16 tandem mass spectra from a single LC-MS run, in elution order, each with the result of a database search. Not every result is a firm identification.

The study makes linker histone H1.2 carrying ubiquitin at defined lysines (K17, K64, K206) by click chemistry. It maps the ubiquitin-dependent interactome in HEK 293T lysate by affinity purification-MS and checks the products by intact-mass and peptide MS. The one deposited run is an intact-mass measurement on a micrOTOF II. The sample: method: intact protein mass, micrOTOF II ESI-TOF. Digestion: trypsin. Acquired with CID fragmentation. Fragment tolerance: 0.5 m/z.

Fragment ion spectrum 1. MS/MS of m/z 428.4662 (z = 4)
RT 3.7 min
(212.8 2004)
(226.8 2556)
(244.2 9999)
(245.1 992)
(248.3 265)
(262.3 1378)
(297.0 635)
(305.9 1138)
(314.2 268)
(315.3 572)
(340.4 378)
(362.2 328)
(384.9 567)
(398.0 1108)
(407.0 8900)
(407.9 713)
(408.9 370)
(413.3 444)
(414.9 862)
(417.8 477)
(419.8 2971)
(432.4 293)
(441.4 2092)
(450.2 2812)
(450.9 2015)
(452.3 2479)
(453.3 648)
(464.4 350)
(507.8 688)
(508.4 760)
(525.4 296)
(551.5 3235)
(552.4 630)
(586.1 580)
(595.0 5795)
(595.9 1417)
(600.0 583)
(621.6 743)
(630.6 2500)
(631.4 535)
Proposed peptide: RASHASSSDWTPRPR (prob. 0.99)
Peak labels:
  525.4 y4
  407.0 y6(2+)
  464.4 y7(2+)
  507.8 y8(2+)
  551.5 y9(2+)
  595.0 y10(2+)
  630.6 y11(2+)
  315.3 b3
  452.3 b4
  226.8 b4(2+)
  305.9 b6(2+)
  450.2 b9(2+)
  441.4 b9-18(2+)
  262.3 b5(2+) or b8(3+)
  453.3 b4+i

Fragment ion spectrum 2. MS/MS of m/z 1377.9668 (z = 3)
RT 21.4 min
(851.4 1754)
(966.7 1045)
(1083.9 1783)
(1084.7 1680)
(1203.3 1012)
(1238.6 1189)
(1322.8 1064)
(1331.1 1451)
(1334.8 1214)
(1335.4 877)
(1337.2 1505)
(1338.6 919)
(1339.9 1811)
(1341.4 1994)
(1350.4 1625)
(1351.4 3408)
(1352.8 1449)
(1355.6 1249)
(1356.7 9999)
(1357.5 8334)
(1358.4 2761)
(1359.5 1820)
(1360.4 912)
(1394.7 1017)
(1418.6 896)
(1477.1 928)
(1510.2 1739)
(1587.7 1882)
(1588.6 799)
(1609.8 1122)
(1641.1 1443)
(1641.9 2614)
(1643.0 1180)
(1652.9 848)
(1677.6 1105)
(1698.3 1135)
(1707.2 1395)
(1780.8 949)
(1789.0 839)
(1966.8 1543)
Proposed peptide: LM(ox)EIAQQQHAQQQTAGADASANNAKDDDVVDAEFEEVK as its M+1 isotope (prob. 0.30) / LM(ox)EIAQQQHAQQQTAGADASANN(deam)AKDDDVVDAEFEEVK (prob. 0.10) / LM(ox)EIAQQQHAQQQTAGADASAN(deam)NAKDDDVVDAEFEEVK (prob. 0.05)
Peak labels for the first candidate:
  851.4 y7
  966.7 y8
  1394.7 y12
  1083.9 y20(2+)
  1355.6 y26(2+)
  1587.7 y30(2+)
  1641.1 b31(2+)
  1203.3 b23-18(2+)
  1238.6 b24-18(2+)

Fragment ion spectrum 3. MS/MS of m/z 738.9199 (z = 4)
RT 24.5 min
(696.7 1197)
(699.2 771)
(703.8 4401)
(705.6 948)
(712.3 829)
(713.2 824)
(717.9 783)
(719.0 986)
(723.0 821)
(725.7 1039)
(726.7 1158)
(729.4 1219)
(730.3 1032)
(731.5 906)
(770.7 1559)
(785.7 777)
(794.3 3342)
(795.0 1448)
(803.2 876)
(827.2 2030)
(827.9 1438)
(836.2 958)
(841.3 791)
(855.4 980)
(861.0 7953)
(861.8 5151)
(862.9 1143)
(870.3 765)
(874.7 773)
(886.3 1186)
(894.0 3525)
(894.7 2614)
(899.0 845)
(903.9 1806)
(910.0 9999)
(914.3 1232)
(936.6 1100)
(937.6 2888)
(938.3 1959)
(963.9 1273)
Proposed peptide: unidentified

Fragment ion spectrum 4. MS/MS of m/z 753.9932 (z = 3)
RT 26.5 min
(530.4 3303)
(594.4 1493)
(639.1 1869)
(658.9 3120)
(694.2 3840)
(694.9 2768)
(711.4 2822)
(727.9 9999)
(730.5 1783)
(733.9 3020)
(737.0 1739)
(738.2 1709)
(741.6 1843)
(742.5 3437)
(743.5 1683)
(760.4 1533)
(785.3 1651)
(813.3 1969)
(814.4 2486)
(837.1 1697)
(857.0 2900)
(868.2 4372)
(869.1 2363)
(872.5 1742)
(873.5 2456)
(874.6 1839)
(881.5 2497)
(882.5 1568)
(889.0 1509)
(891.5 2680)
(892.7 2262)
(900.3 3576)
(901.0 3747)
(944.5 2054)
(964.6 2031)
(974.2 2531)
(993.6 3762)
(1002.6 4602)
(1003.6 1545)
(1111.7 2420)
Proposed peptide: AGGAGFGTDGDDQEAINEAISVK, carrying a calcium ion in place of two protons (+37.947 Da) at an undetermined site (prob. 0.40)
Peak labels:
  760.4 y7
  873.5 y8
  944.5 y9
  900.3 y17(2+)
  974.2 y18(2+)
  1002.6 y19(2+)
  530.4 b12(2+)
  594.4 b13(2+)
  694.2 b15(2+)
  964.6 b20(2+)
  658.9 b14(2+) or y12(2+)

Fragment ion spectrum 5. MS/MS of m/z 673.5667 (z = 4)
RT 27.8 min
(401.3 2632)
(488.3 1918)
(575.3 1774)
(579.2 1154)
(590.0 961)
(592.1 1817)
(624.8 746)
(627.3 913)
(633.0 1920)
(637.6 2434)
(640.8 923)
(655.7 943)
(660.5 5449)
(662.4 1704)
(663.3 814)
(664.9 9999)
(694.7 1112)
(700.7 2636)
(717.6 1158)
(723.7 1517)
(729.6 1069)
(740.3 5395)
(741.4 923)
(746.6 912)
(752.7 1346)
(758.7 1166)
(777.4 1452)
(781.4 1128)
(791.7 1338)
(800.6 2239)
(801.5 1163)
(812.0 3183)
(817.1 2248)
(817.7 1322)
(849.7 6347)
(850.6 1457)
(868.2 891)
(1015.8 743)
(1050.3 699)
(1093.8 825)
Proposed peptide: ELAYLSELPPTPLHVSEDSSSPER with a calcium ion in place of two protons (+37.947 Da); the site is not settled (prob. 0.40)
Peak labels:
  401.3 y3
  488.3 y4
  575.3 y5
  662.4 y6
  777.4 y7
  868.2 y16(2+)
  579.2 y16(3+)
  800.6 b14(2+)
  849.7 b15(2+)
  1015.8 b18(2+)
  1050.3 b19-18(2+)
  1093.8 b20-18(2+)
  663.3 y6+i

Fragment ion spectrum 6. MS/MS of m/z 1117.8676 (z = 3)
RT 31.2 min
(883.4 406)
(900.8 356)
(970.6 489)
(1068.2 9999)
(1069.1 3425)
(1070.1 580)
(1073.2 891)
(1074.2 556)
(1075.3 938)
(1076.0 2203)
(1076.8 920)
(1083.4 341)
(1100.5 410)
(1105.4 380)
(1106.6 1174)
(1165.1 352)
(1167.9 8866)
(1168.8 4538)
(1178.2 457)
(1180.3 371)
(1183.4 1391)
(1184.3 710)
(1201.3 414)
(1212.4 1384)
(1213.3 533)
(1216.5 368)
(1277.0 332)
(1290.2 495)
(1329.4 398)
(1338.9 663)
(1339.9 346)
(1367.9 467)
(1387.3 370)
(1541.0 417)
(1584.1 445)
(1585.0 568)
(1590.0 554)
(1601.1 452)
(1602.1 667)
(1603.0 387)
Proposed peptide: ELAEHNGAEGDLEADYQAASDHLNLVQTALR as its M+1 isotope (prob. 0.35) / ELAEHNGAEGDLEADYQAASDHLN(deam)LVQTALR (prob. 0.05)
Peak labels for the first candidate:
  1329.4 y25(2+)
  1106.6 b11-17 or y20-17(2+)

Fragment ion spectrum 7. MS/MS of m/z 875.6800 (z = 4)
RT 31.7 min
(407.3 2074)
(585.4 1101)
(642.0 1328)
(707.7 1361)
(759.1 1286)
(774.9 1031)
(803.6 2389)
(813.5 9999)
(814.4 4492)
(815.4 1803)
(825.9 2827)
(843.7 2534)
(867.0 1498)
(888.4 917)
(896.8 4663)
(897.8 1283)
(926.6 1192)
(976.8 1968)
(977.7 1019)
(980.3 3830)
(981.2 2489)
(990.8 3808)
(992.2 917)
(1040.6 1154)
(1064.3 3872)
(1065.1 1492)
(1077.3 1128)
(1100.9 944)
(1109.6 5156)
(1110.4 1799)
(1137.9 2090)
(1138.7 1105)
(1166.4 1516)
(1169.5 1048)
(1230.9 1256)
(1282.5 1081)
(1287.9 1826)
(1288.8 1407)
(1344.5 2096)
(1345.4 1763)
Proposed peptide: CPRCPADEPLAIM(ox)KPEIVFFGENLPEQFHR (prob. 0.30) / CP(ox)RCPADEPLAIMKPEIVFFGENLPEQFHR (prob. 0.30) / CPRCP(ox)ADEPLAIMKPEIVFFGENLPEQFHR (prob. 0.30)
Too few site-determining ions to place the modification firmly.
Peak labels for the first candidate:
  813.5 y6
  407.3 y6(2+)
  926.6 y7
  1040.6 y8
  1169.5 y9
  585.4 y9(2+)
  867.0 y14(2+)
  980.3 y16(2+)
  1100.9 y28(3+)
  707.7 b13(2+)
  990.8 b18(2+)
  1064.3 b19(2+)
  1137.9 b20(2+)
  759.1 b20(3+)
  1166.4 b21(2+)
  1230.9 b22(2+)
  1287.9 b23(2+)
  1344.5 b24(2+)
  896.8 b24(3+)
  1109.6 b29(3+)
  814.4 y6+i

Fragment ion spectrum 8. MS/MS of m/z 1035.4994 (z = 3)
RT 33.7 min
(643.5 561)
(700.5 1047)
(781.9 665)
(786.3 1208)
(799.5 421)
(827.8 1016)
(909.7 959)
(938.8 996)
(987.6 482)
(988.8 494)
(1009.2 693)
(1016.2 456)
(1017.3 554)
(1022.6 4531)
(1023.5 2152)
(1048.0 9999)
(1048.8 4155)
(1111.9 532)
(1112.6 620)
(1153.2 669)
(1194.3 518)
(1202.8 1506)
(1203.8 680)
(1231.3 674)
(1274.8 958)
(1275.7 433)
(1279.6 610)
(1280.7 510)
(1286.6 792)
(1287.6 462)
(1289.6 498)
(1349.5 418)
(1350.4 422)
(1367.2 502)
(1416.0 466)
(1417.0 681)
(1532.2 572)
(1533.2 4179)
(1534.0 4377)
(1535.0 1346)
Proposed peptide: not identified

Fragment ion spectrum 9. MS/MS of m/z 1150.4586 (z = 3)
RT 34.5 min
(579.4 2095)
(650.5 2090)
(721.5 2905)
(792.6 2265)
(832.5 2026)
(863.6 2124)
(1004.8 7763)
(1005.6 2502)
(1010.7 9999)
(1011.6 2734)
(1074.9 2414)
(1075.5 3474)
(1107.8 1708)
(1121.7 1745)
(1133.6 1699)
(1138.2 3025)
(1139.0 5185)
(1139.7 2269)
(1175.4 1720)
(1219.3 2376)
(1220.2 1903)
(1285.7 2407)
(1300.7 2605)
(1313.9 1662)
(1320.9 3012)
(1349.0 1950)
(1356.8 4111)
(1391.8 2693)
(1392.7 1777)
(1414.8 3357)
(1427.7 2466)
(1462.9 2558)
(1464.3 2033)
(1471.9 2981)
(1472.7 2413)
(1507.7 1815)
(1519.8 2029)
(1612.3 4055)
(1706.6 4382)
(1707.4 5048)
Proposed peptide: EPPLADNLYDEDDDDEGEEEEEAAAAAIGYR with a calcium ion in place of two protons (+37.947 Da); the site is not settled (prob. 0.40)
Peak labels:
  579.4 y5
  650.5 y6
  721.5 y7
  792.6 y8
  863.6 y9
  1121.7 y11
  1219.3 y22(2+)
  1300.7 y23(2+)
  1356.8 y24(2+)
  1612.3 y29(2+)
  832.5 b8-18
  1471.9 y26(2+) or b27(2+)

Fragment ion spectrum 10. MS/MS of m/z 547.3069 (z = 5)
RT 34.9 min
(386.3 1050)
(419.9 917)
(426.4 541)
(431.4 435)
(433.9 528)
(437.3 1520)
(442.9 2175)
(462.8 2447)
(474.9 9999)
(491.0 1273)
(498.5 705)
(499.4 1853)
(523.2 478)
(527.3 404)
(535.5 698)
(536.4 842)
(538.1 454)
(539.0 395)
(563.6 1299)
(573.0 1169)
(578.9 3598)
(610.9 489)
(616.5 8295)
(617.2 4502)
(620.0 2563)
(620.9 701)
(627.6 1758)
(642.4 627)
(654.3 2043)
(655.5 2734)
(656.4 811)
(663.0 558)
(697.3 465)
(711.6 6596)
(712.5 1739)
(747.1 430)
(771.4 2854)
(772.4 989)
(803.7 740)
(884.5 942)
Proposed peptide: HLIYDEILQLAPAGAFNLHGSLLPK as its M+2 isotope (prob. 0.90)
Peak labels:
  627.6 y12(2+)
  663.0 y13(2+)
  711.6 y14(2+)
  474.9 y14(3+)
  747.1 y15(2+)
  578.9 y17(3+)
  616.5 y18(3+)
  697.3 y20(3+)
  527.3 b4
  642.4 b5
  771.4 b6
  386.3 b6(2+)
  884.5 b7
  442.9 b7(2+)
  620.0 b10(2+)
  655.5 b11(2+)
  563.6 b9(2+) or y10(2+)
  772.4 b6+i

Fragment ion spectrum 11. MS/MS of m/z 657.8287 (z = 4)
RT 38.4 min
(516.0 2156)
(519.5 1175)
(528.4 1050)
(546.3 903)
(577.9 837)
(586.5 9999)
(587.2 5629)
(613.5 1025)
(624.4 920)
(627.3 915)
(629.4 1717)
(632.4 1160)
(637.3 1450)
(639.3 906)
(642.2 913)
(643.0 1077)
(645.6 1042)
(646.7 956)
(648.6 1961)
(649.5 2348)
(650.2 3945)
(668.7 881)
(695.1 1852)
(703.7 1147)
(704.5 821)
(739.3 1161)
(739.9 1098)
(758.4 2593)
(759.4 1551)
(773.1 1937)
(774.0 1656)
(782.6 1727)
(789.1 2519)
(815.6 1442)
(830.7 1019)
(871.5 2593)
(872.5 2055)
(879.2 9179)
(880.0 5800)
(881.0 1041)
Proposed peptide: LAVDFPDLPDPQAMFDIEYFRK as its M+1 isotope (prob. 0.85)
Peak labels:
  613.5 y4
  773.1 y12(2+)
  830.7 y13(2+)
  879.2 y14(2+)
  586.5 y14(3+)
  546.3 b5
  758.4 b7
  871.5 b8
  759.4 b7+i

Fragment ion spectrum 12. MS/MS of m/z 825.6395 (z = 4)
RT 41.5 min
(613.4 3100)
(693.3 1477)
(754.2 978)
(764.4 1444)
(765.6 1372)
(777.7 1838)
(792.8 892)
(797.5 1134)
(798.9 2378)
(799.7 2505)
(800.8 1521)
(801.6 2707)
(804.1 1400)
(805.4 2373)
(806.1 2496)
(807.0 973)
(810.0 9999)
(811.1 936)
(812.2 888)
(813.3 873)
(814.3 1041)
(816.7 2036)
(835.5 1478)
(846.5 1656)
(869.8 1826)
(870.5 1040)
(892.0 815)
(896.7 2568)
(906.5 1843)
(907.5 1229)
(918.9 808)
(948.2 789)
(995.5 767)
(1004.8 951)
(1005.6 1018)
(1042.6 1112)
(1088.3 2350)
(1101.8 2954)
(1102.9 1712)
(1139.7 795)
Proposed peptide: RVEIDPSLLEDDKEM(ox)LEDLVAAAFNDAAR and a calcium ion in place of two protons (+37.947 Da), position not fixed by the fragments (prob. 0.40)
Peak labels:
  693.3 y6
  764.4 y7
  835.5 y8
  906.5 y9
  1005.6 y10
  613.4 b5
  797.5 b7 or y21(3+)
  907.5 y9+i

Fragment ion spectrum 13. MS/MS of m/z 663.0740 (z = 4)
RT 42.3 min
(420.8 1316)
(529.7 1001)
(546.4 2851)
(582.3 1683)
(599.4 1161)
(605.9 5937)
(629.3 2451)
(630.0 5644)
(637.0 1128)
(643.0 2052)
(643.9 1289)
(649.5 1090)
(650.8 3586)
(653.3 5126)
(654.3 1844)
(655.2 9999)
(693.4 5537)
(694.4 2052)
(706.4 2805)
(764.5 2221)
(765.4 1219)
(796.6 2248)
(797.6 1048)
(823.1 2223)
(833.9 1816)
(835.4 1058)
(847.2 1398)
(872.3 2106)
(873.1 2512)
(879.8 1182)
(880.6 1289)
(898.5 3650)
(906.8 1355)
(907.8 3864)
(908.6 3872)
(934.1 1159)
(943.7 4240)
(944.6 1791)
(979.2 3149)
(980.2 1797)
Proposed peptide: PSLLEDDKEM(ox)LEDLVAAAFNDAAR (prob. 0.90)
Peak labels:
  546.4 y5
  693.4 y6
  764.5 y7
  835.4 y8
  898.5 b8
  823.1 b14(2+)
  907.8 b16(2+)
  943.7 b17(2+)
  979.2 b18(2+)
  694.4 y6+i
  765.4 y7+i

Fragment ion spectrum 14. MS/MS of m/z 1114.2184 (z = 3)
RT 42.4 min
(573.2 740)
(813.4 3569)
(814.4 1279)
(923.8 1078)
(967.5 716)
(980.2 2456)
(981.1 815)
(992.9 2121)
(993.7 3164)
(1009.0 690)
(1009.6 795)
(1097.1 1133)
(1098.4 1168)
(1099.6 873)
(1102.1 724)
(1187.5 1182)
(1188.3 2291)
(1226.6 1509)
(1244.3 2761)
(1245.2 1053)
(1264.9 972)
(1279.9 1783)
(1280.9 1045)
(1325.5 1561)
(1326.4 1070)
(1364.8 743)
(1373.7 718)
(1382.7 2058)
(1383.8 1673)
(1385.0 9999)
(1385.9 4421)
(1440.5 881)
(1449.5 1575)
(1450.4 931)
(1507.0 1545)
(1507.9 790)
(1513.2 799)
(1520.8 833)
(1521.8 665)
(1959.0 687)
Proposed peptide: unknown

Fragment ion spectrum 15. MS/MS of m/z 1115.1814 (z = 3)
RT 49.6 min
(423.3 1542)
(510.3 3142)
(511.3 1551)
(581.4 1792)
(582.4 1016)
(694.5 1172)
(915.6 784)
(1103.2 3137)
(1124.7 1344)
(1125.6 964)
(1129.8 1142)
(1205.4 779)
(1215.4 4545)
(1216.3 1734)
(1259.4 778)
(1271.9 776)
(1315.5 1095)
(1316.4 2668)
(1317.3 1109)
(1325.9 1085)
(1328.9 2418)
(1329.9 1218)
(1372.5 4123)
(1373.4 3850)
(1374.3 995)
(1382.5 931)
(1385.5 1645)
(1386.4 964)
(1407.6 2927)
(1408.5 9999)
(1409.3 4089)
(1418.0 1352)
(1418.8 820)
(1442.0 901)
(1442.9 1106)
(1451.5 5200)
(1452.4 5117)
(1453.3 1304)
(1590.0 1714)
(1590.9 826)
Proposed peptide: C(cam)DGEIINIGNPENEASIEELGEMLLASFEK + a sodium ion in place of a proton (+21.982 Da) (site open) (prob. 0.40)
Peak labels:
  423.3 y3
  510.3 y4
  581.4 y5
  694.5 y6
  1124.7 y10
  1129.8 y20(2+)
  1215.4 y22(2+)
  1271.9 y23(2+)
  1328.9 y24(2+)
  1385.5 y25(2+)
  1442.0 y26(2+)
  915.6 b8
  1325.9 b24(2+)
  1382.5 b25(2+)
  1418.0 b26(2+)
  1125.6 y10+i

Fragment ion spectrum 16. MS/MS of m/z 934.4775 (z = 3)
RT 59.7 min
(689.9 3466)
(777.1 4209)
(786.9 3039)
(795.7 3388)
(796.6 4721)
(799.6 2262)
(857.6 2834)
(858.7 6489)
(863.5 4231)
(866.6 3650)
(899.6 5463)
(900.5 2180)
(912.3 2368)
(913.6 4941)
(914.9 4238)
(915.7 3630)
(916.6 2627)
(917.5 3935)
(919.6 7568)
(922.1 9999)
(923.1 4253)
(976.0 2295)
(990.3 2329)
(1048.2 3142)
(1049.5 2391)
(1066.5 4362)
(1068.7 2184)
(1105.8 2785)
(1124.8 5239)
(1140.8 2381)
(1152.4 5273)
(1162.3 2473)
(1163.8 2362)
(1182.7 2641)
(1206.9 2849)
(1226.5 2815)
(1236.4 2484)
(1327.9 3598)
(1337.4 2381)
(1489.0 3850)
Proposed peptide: FSLEGGDALIPMLKEMIRHAGNSGTR as its M+1 isotope (prob. 0.50)
Peak labels:
  799.6 y8
  1068.7 y10
  899.6 y16(2+)
  1048.2 y19(2+)
  1105.8 y20(2+) or b20(2+)